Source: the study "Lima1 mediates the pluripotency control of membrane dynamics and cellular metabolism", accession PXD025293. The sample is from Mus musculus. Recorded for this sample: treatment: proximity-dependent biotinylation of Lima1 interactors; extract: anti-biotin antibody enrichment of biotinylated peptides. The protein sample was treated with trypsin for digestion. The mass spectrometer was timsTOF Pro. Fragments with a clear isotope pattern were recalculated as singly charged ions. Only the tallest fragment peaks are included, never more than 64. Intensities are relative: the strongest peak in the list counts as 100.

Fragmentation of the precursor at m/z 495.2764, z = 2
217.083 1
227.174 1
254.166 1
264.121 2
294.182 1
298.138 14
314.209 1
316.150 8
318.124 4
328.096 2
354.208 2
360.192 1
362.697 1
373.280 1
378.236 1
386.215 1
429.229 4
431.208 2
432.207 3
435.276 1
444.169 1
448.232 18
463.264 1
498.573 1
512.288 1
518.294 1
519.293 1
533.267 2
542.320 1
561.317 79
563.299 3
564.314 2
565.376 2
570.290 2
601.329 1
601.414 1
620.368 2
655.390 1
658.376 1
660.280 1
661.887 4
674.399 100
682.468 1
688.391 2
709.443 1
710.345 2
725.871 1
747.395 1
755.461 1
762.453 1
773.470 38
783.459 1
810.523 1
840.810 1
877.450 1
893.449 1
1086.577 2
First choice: DTVIILC(cam)R - very high, 99%
Mods: carbamidomethylation on C7
Molecular formula: C42H76N12O13S
Theoretical neutral mass: 988.5376 Da
Backbone bonds with an ion: 5 of 7
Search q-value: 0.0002
Protein match: Calcyclin-binding protein (Cacybp, Q9CXW3)
Location: 149-156
Precursor neutral mass: 988.538 Da
Annotation:
217.083 1 b2
227.174 1 int II
254.166 1 ?
264.121 2 ?
294.182 1 ?
298.138 14 b3-H2O
314.209 1 int TVI
316.150 8 b3
318.124 4 y2-NH3
328.096 2 ?
354.208 2 ?
360.192 1 ?
362.697 1 ?
373.280 1 ?
378.236 1 ?
386.215 1 ?
429.229 4 b4
431.208 2 y3-NH3
432.207 3 ?
435.276 1 ?
444.169 1 ?
448.232 18 y3
463.264 1 ?
498.573 1 ?
512.288 1 ?
518.294 1 ?
519.293 1 ?
533.267 2 ?
542.320 1 b5
561.317 79 y4
563.299 3 ?
564.314 2 ?
565.376 2 ?
570.290 2 ?
601.329 1 ?
601.414 1 ?
620.368 2 ?
655.390 1 b6
658.376 1 ?
660.280 1 ?
661.887 4 ?
674.399 100 y5
682.468 1 ?
688.391 2 ?
709.443 1 ?
710.345 2 ?
725.871 1 ?
747.395 1 ?
755.461 1 ?
762.453 1 ?
773.470 38 y6
783.459 1 ?
810.523 1 ?
840.810 1 ?
877.450 1 ?
893.449 1 ?
1086.577 2 ?